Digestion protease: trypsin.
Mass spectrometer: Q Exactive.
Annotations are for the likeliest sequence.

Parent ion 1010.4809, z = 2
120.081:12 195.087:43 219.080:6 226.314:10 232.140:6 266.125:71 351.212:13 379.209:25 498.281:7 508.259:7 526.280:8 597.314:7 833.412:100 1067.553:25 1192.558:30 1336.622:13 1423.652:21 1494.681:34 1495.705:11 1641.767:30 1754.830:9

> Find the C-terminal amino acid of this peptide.
Arginine, R.

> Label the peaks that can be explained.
{"232.140": "y2 +GR", "508.259": "y4 +FE", "833.412": "y7 +PVE", "1192.558": "y10 +PFD", "1336.622": "y12 +GS", "1423.652": "y13 +S", "1494.681": "y14 +A", "1641.767": "y15 +F", "1754.830": "y16 +I", "195.087": "b2 +GH", "266.125": "b3 +A", "379.209": "b4 +I", "526.280": "b5 +F", "597.314": "b6 +A", "351.212": "a4", "498.281": "a5", "120.081": "Imm-F"}

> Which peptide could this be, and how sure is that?
  GHAIFASGSPFDPVEFEGR	0.99

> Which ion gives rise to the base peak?
The ion y7 gives the peak at m/z 833.412; it corresponds to the last 7 residues (PVEFEGR), charge 1+.